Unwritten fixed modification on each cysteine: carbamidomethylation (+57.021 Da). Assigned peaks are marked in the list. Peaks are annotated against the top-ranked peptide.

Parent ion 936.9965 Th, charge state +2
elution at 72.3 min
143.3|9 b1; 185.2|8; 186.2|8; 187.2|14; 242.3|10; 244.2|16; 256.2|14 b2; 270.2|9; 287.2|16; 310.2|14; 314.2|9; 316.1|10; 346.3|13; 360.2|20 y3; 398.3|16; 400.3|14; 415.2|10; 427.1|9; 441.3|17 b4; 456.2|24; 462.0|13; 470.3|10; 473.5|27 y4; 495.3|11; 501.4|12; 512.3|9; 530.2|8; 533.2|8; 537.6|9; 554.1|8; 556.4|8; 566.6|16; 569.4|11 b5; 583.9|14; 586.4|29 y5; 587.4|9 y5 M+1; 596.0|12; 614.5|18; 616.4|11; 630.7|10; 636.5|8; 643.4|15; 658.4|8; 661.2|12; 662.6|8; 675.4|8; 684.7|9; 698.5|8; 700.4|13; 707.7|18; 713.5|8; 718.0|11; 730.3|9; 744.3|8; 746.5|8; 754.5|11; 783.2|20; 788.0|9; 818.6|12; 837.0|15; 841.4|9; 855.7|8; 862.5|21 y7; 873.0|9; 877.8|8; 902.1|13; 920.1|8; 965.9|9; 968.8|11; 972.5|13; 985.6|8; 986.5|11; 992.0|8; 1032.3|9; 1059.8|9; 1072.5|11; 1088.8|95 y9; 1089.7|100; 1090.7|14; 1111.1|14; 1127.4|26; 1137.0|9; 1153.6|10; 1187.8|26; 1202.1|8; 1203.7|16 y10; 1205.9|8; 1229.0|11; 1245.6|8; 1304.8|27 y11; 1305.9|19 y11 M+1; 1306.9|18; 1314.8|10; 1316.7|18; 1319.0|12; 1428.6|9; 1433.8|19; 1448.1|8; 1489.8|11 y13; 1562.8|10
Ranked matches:
- [Carbamyl]-VIQGQTDPEYLLLGQR, 90%
Modifications: carbamylation on the N-terminus
Molecular formula: C82H133N23O27
Calculated mass: 1871.9741 Da
Explained intensity: 23%
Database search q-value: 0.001
Protein: Spectrin beta chain, erythrocytic (SPTB, P11277)
Position in protein: 1127-1142
Precursor neutral mass: 1871.978 Da
Residues the ladder does not order: P8-E9, Y10-L11, G14-R16

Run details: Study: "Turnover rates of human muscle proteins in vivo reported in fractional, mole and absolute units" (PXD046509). This one is from Homo sapiens. Experimental condition: material: vastus lateralis muscle; clinical group: healthy, physically active; treatment: daily deuterium oxide (D2O) intake; time: day 8 of D2O intake. The protease used was trypsin. MS/MS on Q Exactive HF, fragmentation by HCD. The fragment scans are low resolution (about ±0.5 m/z).